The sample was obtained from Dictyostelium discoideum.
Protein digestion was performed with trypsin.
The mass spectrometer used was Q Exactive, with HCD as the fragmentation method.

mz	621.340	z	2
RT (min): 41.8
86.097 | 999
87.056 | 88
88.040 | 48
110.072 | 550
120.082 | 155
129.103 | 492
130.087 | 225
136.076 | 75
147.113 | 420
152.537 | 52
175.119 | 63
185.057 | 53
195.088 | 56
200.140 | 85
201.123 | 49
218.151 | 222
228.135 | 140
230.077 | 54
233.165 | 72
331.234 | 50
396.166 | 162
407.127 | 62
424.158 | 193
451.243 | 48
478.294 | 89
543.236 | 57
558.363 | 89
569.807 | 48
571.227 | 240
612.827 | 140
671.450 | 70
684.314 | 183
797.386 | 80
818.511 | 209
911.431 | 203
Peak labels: 147.11 is y1 +K, 218.15 is y2 +A, 331.23 is y3 +L, 558.36 is y5 +IN, 671.45 is y6 +I, 818.51 is y7 +F, 478.29 is y8 2+ +H, 230.08 is b2 +DN, 424.16 is b4 +GH, 571.23 is b5 +F, 684.31 is b6 +I, 797.39 is b7 +I, 911.43 is b8 +N, 129.10 is y1-H2O, 130.09 is y1-NH3, 200.14 is y2-H2O, 201.12 is y2-NH3, 407.13 is b4-NH3, 88.04 is a1, 396.17 is a4, 612.83 is prec-NH3 2+, 195.09 is internal GH, 228.14 is internal IN, 86.10 is immonium L/I, 87.06 is immonium N, 110.07 is immonium H, 120.08 is immonium F
First choice: DNGHFIINLAK - 99%
PTMs: none | Formula: C56H88N16O16 | Protein's organism: Dictyostelium discoideum | Measured neutral mass: 1240.665 Da | Stretches of unproven order: D1-N2